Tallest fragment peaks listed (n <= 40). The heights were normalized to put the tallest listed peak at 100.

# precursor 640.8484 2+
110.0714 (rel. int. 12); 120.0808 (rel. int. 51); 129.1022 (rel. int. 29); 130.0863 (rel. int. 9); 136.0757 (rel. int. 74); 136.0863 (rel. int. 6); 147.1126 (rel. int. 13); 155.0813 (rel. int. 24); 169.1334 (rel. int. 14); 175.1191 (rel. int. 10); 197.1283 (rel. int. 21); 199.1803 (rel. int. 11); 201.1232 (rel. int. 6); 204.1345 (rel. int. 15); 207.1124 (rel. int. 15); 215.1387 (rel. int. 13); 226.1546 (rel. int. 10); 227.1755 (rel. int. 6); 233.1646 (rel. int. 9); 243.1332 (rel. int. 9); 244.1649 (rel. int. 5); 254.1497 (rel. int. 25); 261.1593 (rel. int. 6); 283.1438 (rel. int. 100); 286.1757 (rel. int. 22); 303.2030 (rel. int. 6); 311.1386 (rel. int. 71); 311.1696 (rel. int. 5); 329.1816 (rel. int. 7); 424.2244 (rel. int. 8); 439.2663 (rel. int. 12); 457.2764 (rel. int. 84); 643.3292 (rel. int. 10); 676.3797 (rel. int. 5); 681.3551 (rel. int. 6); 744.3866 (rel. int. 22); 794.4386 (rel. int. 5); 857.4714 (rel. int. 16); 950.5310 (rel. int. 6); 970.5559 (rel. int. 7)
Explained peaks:
y1	147.1126
y2	204.1345
y3	303.2030
y5	457.2764
y8	744.3866
y9	857.4714
y10	970.5559
b2	311.1386
b3	424.2244
y1-H2O	129.1022
y1-NH3	130.0863
y3-NH3	286.1757
a2	283.1438
internal PG	155.0813
internal LT-H2O	197.1283
internal IL-CO	199.1803
internal LT	215.1387
internal IL	227.1755
internal FI-CO	233.1646
internal PGV	254.1497
internal FI	261.1593
internal PGVG	311.1696
imm(F)	120.0808
imm(Y)	136.0757
Hits:
1) YFILTGEPGVGK (0.99)
PTMs: none
Calculated mass: 1279.6812 Da
Bond coverage: 7 of 11

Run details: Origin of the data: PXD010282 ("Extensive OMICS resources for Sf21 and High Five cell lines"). The study's record names Spodoptera frugiperda and Trichoplusia ni. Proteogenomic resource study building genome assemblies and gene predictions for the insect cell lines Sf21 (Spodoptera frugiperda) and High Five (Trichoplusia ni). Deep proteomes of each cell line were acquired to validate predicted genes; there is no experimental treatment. The sample: strain: Sf21; material: cells; extract: tryptic peptides, high pH reversed-phase prefractionated; method: MaxQuant Andromeda peak list, HCD FTMS. The protease here was trypsin. Processing: isotope clusters collapsed and converted to charge 1; other peaks left as measured.